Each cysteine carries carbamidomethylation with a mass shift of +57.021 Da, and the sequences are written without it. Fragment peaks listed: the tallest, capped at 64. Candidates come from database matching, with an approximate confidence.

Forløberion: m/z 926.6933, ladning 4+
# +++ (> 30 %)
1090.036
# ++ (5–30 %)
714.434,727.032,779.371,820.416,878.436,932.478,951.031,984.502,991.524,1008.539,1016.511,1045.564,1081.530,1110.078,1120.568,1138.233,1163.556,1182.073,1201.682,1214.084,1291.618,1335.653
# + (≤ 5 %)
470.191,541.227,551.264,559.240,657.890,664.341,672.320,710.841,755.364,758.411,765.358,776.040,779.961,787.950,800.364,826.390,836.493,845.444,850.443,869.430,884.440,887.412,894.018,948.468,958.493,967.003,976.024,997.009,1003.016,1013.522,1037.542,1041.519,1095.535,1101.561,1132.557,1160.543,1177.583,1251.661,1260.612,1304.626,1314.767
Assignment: SAAEEALQSFSGVTM[+15.9949]PNAEQPFRLNWASFSTGEK
Confidence: 0.90
PTMs: oxidation on M15
Formula: C162H243N43O55S
Theoretical neutral mass: 3702.7260 Da
Precursor mass error: +4.9 ppm
Explained intensity: 49%
Backbone bonds with an ion: 14 of 33
Observed mass: 3702.744 Da
Ions assigned: 470.19 -> b5-H2O, 541.23 -> b6-H2O, 559.24 -> b6, 672.32 -> b7, 727.03 -> y19+++, 755.36 -> y7, 776.04 -> y20+++, 800.36 -> b8, 820.42 -> y14++, 826.39 -> y8, 884.44 -> y15++, 887.41 -> b9, 984.50 -> y17++, 1041.52 -> y18++, 1081.53 -> y19-NH3++, 1090.04 -> y19++, 1160.54 -> b12-H2O, 1163.56 -> y20++, 1214.08 -> y21++, 1335.65 -> y24++

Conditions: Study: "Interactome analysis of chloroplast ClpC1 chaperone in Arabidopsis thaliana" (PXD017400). Sample from Arabidopsis thaliana. Digestion: trypsin. Instrument of acquisition: Q Exactive.